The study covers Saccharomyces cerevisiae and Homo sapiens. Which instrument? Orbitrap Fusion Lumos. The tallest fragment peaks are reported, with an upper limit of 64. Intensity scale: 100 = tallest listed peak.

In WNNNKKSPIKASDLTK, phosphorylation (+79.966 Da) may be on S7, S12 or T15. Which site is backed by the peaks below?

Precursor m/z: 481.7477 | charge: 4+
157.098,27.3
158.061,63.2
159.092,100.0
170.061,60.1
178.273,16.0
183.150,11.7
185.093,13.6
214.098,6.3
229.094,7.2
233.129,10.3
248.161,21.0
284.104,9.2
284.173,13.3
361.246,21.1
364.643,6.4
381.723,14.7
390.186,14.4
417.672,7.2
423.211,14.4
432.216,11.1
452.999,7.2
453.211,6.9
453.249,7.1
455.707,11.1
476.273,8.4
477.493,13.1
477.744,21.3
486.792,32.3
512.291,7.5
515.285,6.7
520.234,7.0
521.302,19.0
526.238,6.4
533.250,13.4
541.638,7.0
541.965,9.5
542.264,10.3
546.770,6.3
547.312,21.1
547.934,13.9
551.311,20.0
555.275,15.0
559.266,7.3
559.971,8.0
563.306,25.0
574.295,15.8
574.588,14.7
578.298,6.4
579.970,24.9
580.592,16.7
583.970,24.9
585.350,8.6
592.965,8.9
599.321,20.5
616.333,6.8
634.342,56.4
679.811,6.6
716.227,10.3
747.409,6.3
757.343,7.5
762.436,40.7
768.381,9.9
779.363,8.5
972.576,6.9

The fragment evidence, y9²⁺ at 486.792, y5 at 563.306 and y7 at 762.436, agrees with S7 but not with S12. The modification must be on S7, not on T15, to fit y9²⁺ at 486.792, y5 at 563.306 and y7 at 762.436. The modified site is S7, giving WNNNKKS(ph)PIKASDLTK.

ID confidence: confident, 99%
Peak labels:
immonium W: 159.092
internal NN: 229.094
y2: 248.161
b2-NH3: 284.104
y3: 361.246
y7²⁺: 381.723
y4: 476.273
parent-NH3⁴⁺: 477.493
parent-NH3⁴⁺+i: 477.744
y9²⁺: 486.792
y10-H3PO4²⁺: 521.302
y5: 563.306
y15³⁺: 579.970
y11-H3PO4²⁺: 585.350
y6-H2O: 616.333
y6: 634.342
y7: 762.436
b6-NH3: 768.381
y9: 972.576